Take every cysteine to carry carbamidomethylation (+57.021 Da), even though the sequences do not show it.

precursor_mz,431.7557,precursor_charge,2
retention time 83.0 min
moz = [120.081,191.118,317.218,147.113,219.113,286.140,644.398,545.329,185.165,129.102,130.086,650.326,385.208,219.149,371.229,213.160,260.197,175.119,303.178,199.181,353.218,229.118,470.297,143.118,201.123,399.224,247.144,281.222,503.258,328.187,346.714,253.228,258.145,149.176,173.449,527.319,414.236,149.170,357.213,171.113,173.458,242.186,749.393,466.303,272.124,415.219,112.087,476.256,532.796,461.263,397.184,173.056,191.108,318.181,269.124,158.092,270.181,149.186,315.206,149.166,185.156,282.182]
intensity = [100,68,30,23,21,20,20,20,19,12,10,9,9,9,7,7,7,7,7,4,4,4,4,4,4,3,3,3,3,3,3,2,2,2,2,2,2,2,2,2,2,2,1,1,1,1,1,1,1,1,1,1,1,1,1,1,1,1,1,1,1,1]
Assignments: 120.081 = imm. F, 129.102 = y1-H2O, 130.086 = y1-NH3, 143.118 = GL-CO internal, 147.113 = y1, 171.113 = GL internal, 173.056 = DG internal, 185.165 = VL-CO internal, 191.118 = a2, 201.123 = LD-CO internal, 213.160 = VL internal, 219.113 = b2, 219.149 = FV-CO internal, 229.118 = LD internal, 242.186 = y2-H2O, 247.144 = FV internal, 260.197 = y2, 286.140 = LDG internal, 317.218 = y3, 318.181 = b3, 328.187 = VLD internal, 385.208 = VLDG internal, 399.224 = LDGL internal, 414.236 = y4-H2O, 415.219 = y4-NH3, 527.319 = y5-H2O, 545.329 = y5, 644.398 = y6
Best candidate: AFVLDGLK (high, 98%)
Modified residues: none; Calculated mass: 861.4960 Da; Measured neutral mass: 861.497 Da; Order not shown by the fragments: A1-F2, L4-D5

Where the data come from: The specimen is from Fusobacterium nucleatum subsp. nucleatum ATCC 23726. Conditions of this sample: strain: ATCC 23726; material: cells; genome: NZ_CP028109.1. The peptides come from proteins digested with trypsin. Fragmentation: HCD; instrument: Orbitrap Fusion.